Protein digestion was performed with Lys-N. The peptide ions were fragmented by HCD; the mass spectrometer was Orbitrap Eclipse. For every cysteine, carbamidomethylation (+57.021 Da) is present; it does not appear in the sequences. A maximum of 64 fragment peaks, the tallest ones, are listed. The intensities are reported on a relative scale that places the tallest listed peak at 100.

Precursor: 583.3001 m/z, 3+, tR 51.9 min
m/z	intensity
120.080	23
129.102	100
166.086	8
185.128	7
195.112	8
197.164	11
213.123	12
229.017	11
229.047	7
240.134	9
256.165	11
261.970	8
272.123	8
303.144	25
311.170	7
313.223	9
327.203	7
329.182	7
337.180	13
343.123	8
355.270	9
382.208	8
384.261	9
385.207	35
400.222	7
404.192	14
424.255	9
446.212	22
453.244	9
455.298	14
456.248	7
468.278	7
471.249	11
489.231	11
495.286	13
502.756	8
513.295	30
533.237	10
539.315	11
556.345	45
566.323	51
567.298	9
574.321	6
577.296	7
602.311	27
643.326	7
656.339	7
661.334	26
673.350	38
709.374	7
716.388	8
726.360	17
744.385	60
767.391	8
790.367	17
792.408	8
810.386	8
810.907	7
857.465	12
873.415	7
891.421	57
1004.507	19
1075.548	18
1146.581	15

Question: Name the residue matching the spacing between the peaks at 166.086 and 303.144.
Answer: The two peaks differ by 137.058; this matches histidine (H), residue mass 137.059.

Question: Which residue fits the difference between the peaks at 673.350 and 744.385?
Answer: A residue mass of 71.037, that of alanine (A), matches the observed gap of 71.035.

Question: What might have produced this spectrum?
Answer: KSDGTIAAITEKETHF, confident, 99%

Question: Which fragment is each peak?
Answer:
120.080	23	immonium F
129.102	100	?
166.086	8	y1
185.128	7	IA internal
195.112	8	?
197.164	11	?
213.123	12	?
229.017	11	?
229.047	7	?
240.134	9	?
256.165	11	IAA internal
261.970	8	?
272.123	8	?
303.144	25	y2
311.170	7	?
313.223	9	?
327.203	7	?
329.182	7	?
337.180	13	b7²⁺
343.123	8	?
355.270	9	?
382.208	8	?
384.261	9	?
385.207	35	?
400.222	7	?
404.192	14	y3
424.255	9	?
446.212	22	y7²⁺
453.244	9	?
455.298	14	?
456.248	7	?
468.278	7	?
471.249	11	b10-NH3²⁺
489.231	11	b5
495.286	13	?
502.756	8	y8²⁺
513.295	30	?
533.237	10	y4
539.315	11	?
556.345	45	?
566.323	51	?
567.298	9	?
574.321	6	a6
577.296	7	prec-H2O³⁺
602.311	27	b6
643.326	7	y5-H2O
656.339	7	?
661.334	26	y5
673.350	38	b7
709.374	7	y13²⁺
716.388	8	?
726.360	17	?
744.385	60	b8
767.391	8	?
790.367	17	y6
792.408	8	?
810.386	8	y15²⁺
810.907	7	?
857.465	12	b9
873.415	7	y7-H2O
891.421	57	y7
1004.507	19	y8
1075.548	18	y9
1146.581	15	y10